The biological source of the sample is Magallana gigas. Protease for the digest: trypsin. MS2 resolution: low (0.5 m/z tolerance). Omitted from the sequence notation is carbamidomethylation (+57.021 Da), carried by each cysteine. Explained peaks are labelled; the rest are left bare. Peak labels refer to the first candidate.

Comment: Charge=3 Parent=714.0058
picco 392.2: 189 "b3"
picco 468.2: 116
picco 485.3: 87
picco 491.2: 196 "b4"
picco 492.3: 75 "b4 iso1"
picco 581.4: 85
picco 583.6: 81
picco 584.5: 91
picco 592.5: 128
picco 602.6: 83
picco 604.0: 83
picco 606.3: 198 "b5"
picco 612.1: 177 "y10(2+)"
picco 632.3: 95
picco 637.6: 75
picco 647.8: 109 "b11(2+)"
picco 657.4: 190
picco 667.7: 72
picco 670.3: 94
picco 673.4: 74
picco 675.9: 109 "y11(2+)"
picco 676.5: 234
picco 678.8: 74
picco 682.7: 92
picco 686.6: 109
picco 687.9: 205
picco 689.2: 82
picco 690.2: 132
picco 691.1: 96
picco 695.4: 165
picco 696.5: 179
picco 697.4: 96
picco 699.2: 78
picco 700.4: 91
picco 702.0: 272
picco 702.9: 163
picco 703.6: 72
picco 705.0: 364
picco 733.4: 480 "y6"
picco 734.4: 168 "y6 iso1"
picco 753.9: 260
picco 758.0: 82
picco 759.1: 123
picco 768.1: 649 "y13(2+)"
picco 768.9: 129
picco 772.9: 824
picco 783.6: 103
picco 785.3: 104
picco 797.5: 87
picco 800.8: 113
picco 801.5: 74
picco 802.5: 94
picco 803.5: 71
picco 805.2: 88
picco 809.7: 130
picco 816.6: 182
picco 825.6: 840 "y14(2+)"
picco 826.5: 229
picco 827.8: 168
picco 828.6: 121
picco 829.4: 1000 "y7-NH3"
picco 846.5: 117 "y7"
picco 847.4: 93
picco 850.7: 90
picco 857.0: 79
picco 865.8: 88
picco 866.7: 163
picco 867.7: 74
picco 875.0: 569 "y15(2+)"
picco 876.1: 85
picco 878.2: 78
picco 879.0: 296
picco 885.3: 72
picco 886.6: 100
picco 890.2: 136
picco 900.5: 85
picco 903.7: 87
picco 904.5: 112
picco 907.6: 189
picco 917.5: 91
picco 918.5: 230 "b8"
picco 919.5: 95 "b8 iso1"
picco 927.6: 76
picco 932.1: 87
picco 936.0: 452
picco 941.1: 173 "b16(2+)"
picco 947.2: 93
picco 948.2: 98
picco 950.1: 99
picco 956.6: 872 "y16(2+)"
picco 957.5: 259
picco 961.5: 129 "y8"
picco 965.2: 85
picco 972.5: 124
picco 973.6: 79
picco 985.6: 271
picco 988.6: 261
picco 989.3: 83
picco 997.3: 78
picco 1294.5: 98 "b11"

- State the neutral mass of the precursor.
  M = (m/z − 1.00728) × 3 = 2138.996 Da.

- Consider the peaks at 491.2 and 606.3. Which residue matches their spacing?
  gap=115.1; residue=aspartate (D); residue mass=115.0

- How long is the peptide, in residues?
  It has 18 residues.

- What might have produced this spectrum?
  DLYVDPSQFNDIDEQTIK, confident

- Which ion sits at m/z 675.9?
  The m/z 675.9 peak is y11(2+), meaning the last 11 residues (QFNDIDEQTIK), charge 2+.

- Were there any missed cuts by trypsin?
  Missed sites: 0.